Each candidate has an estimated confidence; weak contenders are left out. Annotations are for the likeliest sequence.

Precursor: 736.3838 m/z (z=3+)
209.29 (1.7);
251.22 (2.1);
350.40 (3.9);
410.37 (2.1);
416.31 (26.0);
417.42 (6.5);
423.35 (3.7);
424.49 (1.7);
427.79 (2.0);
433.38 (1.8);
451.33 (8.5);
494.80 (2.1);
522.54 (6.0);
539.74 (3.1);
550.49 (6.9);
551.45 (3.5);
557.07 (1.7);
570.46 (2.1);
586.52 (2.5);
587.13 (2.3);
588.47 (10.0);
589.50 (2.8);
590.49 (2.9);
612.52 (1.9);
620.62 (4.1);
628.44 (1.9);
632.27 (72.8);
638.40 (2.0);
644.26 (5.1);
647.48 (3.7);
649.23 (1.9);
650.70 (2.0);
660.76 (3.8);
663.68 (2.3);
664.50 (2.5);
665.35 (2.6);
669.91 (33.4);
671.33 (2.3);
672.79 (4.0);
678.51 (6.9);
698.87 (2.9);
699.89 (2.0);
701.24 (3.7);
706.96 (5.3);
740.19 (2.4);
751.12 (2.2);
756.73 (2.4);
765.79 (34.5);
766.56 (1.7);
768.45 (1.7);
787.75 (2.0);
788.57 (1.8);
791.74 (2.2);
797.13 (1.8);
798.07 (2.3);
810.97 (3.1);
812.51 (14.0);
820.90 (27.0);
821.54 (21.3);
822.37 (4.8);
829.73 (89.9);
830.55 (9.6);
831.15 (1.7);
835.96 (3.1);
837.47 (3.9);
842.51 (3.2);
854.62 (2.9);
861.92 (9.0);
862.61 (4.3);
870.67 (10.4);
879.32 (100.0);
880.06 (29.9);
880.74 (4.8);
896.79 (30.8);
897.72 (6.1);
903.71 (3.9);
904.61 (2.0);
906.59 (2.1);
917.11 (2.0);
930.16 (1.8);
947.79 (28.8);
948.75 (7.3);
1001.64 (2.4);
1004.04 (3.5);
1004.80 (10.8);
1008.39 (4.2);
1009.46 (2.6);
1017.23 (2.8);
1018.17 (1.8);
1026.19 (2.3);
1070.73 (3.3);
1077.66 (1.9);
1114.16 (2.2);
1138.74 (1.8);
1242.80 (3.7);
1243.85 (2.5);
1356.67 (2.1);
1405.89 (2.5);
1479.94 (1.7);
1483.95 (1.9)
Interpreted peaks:
879.32  y15(2+)
829.73  y14(2+)
632.27  y16(3+)
765.79  y13(2+)
669.91  y17(3+)
896.79  b16(2+)
947.79  y16(2+)
820.90  y14-H2O(2+) or y14-NH3(2+)
416.31  y3
588.47  y5
451.33  b4
678.51  b6
550.49  b5
417.42  y3 isotope
1004.04  y17(2+)
854.62  y7
1017.23  b18(2+)
589.50  y5 isotope
1001.64  y8
570.46  y5-H2O
1077.66  b10
Call: AEIHVQGSVREFHEGDKIR
Conf.: 0.99
Other candidates: none found
Modifications: none | Elemental formula: C95H151N31O30 | Matched intensity: 62% | Precursor neutral mass: 2206.130 Da | Residues whose order the peaks leave open: A1-E2, G7-R10, H13-E14, G15-D16, K17-I18

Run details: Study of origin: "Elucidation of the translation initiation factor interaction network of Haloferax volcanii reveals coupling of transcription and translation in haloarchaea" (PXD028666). The sample analysed here came from Haloferax volcanii. The sample: material: cytoplasmic extract, nickel affinity eluate; extract: His6-tag co-affinity isolation, tryptic digest. Proteolytic enzyme: trypsin. The instrument was LTQ Orbitrap Velos, and the fragmentation method was CID. Fragment tolerance: 0.5 m/z.